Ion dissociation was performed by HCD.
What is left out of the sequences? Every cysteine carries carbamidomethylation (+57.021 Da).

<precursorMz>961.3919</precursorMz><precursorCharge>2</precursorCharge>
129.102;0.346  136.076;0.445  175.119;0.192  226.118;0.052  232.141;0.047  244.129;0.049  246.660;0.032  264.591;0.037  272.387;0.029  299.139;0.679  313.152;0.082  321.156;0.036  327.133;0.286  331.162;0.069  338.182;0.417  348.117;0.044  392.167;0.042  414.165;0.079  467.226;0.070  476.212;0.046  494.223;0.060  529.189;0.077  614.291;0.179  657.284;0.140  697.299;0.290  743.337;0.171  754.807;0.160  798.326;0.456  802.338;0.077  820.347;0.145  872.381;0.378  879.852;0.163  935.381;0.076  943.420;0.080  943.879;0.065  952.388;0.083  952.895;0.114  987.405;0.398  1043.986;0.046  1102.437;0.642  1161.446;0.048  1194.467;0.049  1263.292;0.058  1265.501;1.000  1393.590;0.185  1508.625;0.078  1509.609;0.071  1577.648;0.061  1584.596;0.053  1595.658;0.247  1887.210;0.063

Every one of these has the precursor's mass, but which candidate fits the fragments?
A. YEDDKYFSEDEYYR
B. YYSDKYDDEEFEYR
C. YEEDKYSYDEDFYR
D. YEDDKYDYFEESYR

B fits best. Matches (b and y ions) = 4 for A, 23 for B, 4 for C and 4 for D.

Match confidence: 0.99
Assigned peaks:
136.08	imm Y
175.12	y1
244.13	int DK
299.14	a2
313.15	int SDK-H2O
321.16	y2-NH3
327.13	b2
331.16	int SDK
338.18	y2
414.17	b3
467.23	y3
494.22	int YSDK
529.19	b4
614.29	y4
657.28	b5
697.30	y10(2+)
743.34	y5
754.81	y11(2+)
798.33	y12(2+)
802.34	b6-H2O
820.35	b6
872.38	y6
879.85	y13(2+)
935.38	b7
952.39	prec-H2O(2+)
952.90	prec-NH3(2+)
987.41	y7
1102.44	y8
1161.45	b9-H2O
1265.50	y9
1393.59	y10
1508.63	y11
1577.65	y12-H2O
1584.60	b12
1595.66	y12